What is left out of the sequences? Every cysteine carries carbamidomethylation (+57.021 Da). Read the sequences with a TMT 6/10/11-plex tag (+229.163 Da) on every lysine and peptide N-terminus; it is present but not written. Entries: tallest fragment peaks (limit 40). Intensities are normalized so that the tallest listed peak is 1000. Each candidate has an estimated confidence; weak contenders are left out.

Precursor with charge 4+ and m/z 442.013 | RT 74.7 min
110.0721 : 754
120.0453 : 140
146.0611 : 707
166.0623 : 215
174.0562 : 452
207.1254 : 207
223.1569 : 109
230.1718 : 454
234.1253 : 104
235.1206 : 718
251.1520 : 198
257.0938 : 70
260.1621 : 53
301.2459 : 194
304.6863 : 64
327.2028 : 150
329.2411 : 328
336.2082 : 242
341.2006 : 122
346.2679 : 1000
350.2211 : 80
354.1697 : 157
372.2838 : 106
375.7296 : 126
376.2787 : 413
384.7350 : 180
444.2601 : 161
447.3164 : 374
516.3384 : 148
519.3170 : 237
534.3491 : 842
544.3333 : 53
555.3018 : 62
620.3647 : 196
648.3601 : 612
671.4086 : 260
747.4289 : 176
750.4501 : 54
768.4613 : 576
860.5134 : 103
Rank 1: VW(kyn)EVLHPHSAK, fairly high
Molecular formula: C76[13C]8H131N19[15N]2O20 | Share of listed intensity explained: 70% | Bond coverage: 10 of 10 | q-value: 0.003 | Taxon: Desulfitobacterium hafniense | Precursor neutral mass: 1764.023 Da
Annotated peaks: 376.28 [y1]; 447.32 [y2]; 534.35 [y3]; 671.41 [y4]; 336.21 [y4 2+]; 768.46 [y5]; 384.74 [y5 2+]; 329.24 [b1]; 519.32 [b2]; 648.36 [b3]; 747.43 [b4]; 860.51 [b5]; 516.34 [y3-H2O]; 327.20 [y4-H2O 2+]; 750.45 [y5-H2O]; 375.73 [y5-H2O 2+]; 444.26 [y6-H2O 2+]; 301.25 [a1]; 620.36 [a3]; 207.13 [int. HP-CO]; 223.16 [int. LH-CO]; 235.12 [int. HP]; 251.15 [int. LH]; 350.22 [int. VLH]; 110.07 [Imm-H]; 230.17 [tag ion]

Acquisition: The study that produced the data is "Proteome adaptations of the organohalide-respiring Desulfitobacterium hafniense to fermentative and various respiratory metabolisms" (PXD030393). In terms of species, the sample is from Desulfitobacterium hafniense DCB-2. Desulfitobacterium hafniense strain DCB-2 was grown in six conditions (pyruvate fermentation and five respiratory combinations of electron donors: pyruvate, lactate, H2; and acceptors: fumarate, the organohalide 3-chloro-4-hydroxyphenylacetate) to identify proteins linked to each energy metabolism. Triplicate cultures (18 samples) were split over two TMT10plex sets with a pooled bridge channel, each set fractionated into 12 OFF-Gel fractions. Recorded for this sample: strain: DCB-2; material: cells; extract: OFF-Gel peptide fraction; fraction: 10. Protein cleavage by trypsin. Peptides were fragmented with HCD and the spectra were recorded on Orbitrap Fusion Lumos.